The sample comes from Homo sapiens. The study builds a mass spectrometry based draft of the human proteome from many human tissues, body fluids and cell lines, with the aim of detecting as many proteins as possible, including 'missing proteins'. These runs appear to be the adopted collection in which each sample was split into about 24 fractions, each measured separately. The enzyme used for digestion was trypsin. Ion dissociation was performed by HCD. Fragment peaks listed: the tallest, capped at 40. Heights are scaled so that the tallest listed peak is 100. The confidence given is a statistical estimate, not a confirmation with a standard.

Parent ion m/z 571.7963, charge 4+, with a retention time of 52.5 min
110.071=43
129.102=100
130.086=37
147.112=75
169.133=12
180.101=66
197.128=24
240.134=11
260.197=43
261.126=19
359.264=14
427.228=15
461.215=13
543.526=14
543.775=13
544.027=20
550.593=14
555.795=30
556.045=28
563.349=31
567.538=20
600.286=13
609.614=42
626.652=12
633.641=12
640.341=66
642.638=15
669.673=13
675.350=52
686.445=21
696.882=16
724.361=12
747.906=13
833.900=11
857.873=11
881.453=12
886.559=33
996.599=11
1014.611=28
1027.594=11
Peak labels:
147.112  y(1) +K
260.197  y(2) +L
359.264  y(3) +V
686.445  y(6) +DLV
1027.594  y(9) +GFH
640.341  y(11)²⁺ +HD
427.228  y(11)³⁺
696.882  y(12)²⁺ +L
675.350  y(18)³⁺
724.361  y(19)³⁺ +M[+15.9949]
543.526  y(19)⁴⁺
261.126  b(2) +LM[+15.9949]
609.614  b(16)³⁺
642.638  b(17)³⁺ +V
129.102  y(1)-H2O
130.086  y(1)-NH3
197.128  b(2)-CH4SO
555.795  parent-CH4SO⁴⁺
567.538  parent-NH3⁴⁺
110.071  Imm-H
543.775  y(19)⁴⁺ isotope
544.027  y(19)⁴⁺ 2nd isotope
556.045  parent-CH4SO⁴⁺ isotope
Candidate peptides:
  LM[+15.9949]KEDGTTLHDGFHDLVVLK, probability 99%
Mods: oxidation on M2; Monoisotopic mass: 2283.1569 Da; Precursor mass error: -0.4 ppm; Source protein: Dedicator of cytokinesis protein 2 (DOCK2, Q92608); Location: 534-553; Organism: Homo sapiens; Residues the ladder does not order: K3-T8, H10-D11, G12-H14, D15-L16